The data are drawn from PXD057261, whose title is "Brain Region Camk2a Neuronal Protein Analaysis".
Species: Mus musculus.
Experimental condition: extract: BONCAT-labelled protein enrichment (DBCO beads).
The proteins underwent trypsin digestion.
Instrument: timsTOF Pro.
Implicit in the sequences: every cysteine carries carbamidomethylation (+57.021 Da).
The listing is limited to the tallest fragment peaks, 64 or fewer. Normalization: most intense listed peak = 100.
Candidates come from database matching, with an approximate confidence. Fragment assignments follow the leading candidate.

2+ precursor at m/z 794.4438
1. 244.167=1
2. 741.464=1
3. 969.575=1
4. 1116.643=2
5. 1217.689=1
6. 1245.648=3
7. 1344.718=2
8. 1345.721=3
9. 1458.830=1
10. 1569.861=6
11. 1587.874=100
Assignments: 244.167 is y2 | 741.464 is y6 | 969.575 is y8 | 1116.643 is y9 | 1217.689 is y10 | 1245.648 is b10 | 1344.718 is b11 | 1345.721 is b11 M+1 | 1458.830 is y12 | 1587.874 is precursor
Putative IDs:
#1 ELQTFIDRLEVPK	90%
Modified residues: none
Calculated mass: 1586.8668 Da
Intensity explained: 95%
Backbone bonds with an ion: 7 of 12
Source protein: Microtubule cross-linking factor 3 (Mtcl3, Q6NZL0)
Protein positions: 882-894
Taxon: Mus musculus
Stretches of unproven order: L2-Q3, I6-D7, R8-E10, P12-K13